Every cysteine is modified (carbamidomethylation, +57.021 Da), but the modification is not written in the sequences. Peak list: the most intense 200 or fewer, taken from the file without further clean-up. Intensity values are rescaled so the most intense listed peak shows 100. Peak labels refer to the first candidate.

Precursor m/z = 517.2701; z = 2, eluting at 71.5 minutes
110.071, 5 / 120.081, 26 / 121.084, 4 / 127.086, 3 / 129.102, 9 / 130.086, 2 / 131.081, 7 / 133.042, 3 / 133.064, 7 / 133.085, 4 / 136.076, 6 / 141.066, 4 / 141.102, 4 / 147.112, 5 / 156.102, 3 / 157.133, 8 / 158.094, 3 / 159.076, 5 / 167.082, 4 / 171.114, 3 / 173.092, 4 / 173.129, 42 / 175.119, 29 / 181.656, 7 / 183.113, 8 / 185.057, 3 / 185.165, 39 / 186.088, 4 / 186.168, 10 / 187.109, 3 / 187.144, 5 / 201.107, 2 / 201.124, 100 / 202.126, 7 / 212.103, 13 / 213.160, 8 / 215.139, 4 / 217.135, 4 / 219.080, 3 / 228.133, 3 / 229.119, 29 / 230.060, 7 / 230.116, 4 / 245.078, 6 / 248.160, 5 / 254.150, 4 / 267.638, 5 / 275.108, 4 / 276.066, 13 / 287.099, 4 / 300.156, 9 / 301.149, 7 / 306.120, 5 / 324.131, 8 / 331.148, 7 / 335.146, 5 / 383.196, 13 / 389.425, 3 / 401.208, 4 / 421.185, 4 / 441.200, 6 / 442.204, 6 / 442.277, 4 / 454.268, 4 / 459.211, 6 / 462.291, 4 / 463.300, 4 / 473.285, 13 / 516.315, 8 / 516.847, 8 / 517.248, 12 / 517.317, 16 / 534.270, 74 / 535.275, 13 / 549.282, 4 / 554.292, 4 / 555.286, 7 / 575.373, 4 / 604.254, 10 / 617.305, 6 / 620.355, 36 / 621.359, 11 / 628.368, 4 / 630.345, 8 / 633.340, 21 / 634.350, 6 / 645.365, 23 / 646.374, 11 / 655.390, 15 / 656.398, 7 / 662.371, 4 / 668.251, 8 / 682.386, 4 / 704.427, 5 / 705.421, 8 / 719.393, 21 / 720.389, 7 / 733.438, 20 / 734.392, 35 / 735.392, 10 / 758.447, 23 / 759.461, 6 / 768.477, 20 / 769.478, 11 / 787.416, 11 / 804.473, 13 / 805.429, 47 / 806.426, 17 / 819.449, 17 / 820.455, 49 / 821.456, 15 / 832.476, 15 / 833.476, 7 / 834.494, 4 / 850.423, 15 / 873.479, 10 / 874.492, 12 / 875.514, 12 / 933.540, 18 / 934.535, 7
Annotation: 175.119 (y1 +R) | 534.270 (y4 +PFD) | 267.638 (y4²⁺) | 633.340 (y5 +V) | 734.392 (y6 +T) | 805.429 (y7 +A) | 229.119 (b2 +DL) | 300.156 (b3 +A) | 401.208 (b4 +T) | 158.094 (y1-NH3) | 787.416 (y7-H2O) | 383.196 (b4-H2O) | 201.124 (a2) | 120.081 (Imm-F) | 121.084 (Imm-F 13C) | 202.126 (a2 13C) | 535.275 (y4 13C) | 735.392 (y6 13C) | 806.426 (y7 13C)
Best match: DLATVPFDR (almost certain)
Precursor error: +1.6 ppm; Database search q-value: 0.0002; Source protein: Trehalose-2-sulfate acyltransferase PapA2 (papA2, P9WIK7); Location: 354-362; Organism: Mycobacterium tuberculosis; Precursor neutral mass: 1032.526 Da; Order not shown by the fragments: D1-L2, P6-D8

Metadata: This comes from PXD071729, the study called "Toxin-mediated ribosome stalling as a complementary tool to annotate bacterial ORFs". The sample under study is from Mycobacterium tuberculosis H37Rv. The digesting enzyme was trypsin. Which instrument? Orbitrap Eclipse.